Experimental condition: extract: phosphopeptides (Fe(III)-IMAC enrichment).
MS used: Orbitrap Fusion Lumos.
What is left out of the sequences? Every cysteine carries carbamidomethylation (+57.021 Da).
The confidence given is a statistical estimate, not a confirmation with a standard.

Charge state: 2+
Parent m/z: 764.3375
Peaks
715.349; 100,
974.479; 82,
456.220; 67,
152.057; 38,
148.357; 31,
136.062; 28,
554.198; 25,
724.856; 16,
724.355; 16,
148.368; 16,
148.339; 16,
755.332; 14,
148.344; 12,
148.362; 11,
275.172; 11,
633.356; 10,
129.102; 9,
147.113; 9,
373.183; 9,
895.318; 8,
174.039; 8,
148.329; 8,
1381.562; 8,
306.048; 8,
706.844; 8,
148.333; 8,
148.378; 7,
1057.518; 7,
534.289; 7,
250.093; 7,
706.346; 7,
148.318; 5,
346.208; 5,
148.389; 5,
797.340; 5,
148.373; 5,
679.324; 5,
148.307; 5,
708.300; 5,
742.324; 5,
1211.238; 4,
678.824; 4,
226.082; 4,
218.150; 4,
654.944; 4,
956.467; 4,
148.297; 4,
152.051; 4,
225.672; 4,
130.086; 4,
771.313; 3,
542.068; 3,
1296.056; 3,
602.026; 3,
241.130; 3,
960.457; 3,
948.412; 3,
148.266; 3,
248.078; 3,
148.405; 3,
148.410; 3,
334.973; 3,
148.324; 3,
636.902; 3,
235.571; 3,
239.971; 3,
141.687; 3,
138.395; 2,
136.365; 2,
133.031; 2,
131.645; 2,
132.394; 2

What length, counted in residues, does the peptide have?
14 amino acid residues.

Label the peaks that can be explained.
[(147.11, "y1 +K"), (218.15, "y2 +A"), (275.17, "y3 +G"), (346.21, "y4 +A"), (534.29, "y6 +ST"), (633.36, "y7 +V"), (974.48, "y10 +PED"), (373.18, "b3 +TRD"), (554.20, "b4 +T[+79.9663]"), (895.32, "b7 +PED"), (1381.56, "b13"), (129.10, "y1-H2O"), (130.09, "y1-NH3"), (956.47, "y10-H2O"), (1057.52, "y11-H3PO4"), (241.13, "b2-NH3"), (456.22, "b4-H3PO4"), (797.34, "b7-H3PO4"), (715.35, "prec-H3PO4^2"), (755.33, "prec-H2O^2")]

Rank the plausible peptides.
TRDT[+79.9663]PEDVSTAGAK - near certain